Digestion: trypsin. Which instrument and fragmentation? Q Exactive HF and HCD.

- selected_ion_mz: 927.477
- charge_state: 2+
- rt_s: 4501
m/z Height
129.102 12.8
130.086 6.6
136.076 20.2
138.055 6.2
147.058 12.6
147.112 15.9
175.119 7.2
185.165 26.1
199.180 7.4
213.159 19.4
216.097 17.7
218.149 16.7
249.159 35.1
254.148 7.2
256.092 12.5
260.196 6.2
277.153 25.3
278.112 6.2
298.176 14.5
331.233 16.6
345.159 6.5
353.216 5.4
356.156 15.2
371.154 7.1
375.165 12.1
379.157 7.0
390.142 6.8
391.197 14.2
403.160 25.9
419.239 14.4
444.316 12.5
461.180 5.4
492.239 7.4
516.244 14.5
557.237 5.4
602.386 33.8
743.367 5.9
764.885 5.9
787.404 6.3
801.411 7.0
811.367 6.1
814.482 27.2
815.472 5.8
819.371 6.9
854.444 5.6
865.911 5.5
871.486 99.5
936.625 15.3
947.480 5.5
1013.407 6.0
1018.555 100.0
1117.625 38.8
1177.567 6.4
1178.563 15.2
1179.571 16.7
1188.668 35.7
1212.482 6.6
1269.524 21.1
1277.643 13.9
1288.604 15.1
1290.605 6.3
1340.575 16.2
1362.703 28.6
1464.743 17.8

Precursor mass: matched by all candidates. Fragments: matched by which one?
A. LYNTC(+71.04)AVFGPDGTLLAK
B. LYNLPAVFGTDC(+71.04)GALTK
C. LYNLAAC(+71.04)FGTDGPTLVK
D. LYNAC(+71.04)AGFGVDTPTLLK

LYNTC(+71.04)AVFGPDGTLLAK, labeled A. The b and y ions that match come to 13 for A, 3 for B, 3 for C and 4 for D.

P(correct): 99%
Matched peaks:
129.102  y(1)-H2O+
130.086  y(1)-NH3+
136.076  imm(Y)
147.112  y(1)+
216.097  int. NT
218.149  y(2)+
249.159  a(2)+
277.153  b(2)+
278.112  int. YN
331.233  y(3)+
345.159  int. C(+71.04)AV
371.154  int. PDGT
379.157  int. YNT
390.142  int. NTC(+71.04)
391.197  b(3)+
444.316  y(4)+
461.180  int. NTC(+71.04)A
492.239  b(4)+
602.386  y(6)+
819.371  b(7)-NH3+
871.486  y(9)+
1018.555  y(10)+
1117.625  y(11)+
1188.668  y(12)+
1362.703  y(13)+